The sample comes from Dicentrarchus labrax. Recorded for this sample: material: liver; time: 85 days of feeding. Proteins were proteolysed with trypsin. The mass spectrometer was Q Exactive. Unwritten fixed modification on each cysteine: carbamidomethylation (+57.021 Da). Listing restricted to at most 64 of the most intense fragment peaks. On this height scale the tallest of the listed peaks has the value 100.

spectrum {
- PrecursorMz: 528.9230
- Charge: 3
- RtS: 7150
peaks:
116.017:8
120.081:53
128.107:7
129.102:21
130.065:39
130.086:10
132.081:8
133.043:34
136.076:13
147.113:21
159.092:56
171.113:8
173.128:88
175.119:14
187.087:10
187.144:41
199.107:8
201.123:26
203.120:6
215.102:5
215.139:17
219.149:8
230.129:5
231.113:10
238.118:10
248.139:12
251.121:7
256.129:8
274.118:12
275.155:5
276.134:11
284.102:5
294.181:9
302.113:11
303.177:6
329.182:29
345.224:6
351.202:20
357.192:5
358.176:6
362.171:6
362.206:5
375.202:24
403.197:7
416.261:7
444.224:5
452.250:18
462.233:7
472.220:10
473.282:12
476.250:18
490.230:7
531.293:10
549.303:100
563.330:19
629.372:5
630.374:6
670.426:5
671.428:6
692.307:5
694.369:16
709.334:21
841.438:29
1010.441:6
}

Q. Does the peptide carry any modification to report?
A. No modifications to list.

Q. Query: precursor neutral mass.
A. Result 1583.747 Da; calc: (m/z − 1.00728) × 3.

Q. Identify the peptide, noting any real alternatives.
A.
  SIQFVDWCPTGFK | 99%

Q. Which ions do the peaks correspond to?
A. 120.081 [Imm-F]; 129.102 [y1-H2O+]; 130.086 [y1-NH3+]; 133.043 [Imm-C(cam)]; 147.113 [y1+]; 159.092 [Imm-W]; 171.113 [internal-PT-CO]; 173.128 [a2+]; 199.107 [internal-PT]; 201.123 [b2+]; 215.102 [internal-VD]; 238.118 [internal-PTG-H2O]; 248.139 [internal-QF-CO]; 256.129 [internal-PTG]; 274.118 [internal-DW-CO]; 275.155 [y5++]; 276.134 [internal-QF]; 294.181 [y2+]; 302.113 [internal-DW]; 329.182 [b3+]; 351.202 [y3+]; 362.171 [internal-FVD]; 375.202 [internal-QFV]; 403.197 [internal-PTGF]; 452.250 [y4+]; 476.250 [b4+]; 490.230 [internal-QFVD]; 531.293 [y5-H2O+]; 549.303 [y5+]; 692.307 [y6-NH3+]; 709.334 [y6+]; 1010.441 [y8+]

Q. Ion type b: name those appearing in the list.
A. b2, b3 and b4.